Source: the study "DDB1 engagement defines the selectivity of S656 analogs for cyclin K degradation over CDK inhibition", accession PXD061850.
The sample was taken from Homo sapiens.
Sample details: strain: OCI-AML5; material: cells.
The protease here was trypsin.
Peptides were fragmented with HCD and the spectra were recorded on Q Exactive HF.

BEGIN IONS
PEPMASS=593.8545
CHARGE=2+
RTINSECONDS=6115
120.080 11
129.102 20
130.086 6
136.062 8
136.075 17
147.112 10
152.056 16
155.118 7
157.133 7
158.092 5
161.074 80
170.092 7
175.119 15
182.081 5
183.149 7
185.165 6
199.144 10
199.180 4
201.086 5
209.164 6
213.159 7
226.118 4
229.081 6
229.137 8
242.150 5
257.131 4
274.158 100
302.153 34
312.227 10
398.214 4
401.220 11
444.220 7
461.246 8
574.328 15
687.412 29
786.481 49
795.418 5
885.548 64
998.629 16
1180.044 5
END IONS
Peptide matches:
  [Carbamidomethyl]-MLVVLLQGTR (moderate)
  M[Carbamidomethyl]LVVLLQGTR (very weak)
These differ only in where the modification sits.
Protein match: Annexin A6 (ANXA6, P08133)
Fragment ions (top candidate): 158.092: y1-17, 161.074: a1, 175.119: y1, 185.165: int LV-28, 199.144: int VV, 213.159: int LV, 242.150: int LQ, 274.158: a2, 302.153: b2, 312.227: int LVV, 401.220: b3, 444.220: y4-17, 461.246: y4, 574.328: y5, 687.412: y6, 786.481: y7, 885.548: y8, 998.629: y9